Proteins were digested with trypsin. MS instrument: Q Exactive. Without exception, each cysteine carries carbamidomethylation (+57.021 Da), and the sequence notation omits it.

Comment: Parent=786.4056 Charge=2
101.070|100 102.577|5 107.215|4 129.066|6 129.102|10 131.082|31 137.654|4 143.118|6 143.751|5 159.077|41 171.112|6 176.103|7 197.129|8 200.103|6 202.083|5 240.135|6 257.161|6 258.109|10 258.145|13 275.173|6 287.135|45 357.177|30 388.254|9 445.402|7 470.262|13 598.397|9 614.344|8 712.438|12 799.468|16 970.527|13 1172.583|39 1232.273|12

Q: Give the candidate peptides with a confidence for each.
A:
- SAQIDSGNSGGPLLQK	high, 99%

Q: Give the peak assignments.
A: imm(Q) 101.070, y1-18 129.102, a2 131.082, b2 159.077, int AQ 200.103, int NS 202.083, y2-18 257.161, y2-17 258.145, y2 275.173, b3 287.135, int QID 357.177, y3 388.254, y5 598.397, y7 712.438, y8 799.468, y10 970.527, y12 1172.583

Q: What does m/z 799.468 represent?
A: m/z 799.468 represents y8, namely the last 8 residues (SGGPLLQK), charge 1+.

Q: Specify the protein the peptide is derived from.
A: Trypsin domain-containing protein (TPE_2799, S6A5D3, Treponema pedis), residues 193 to 208.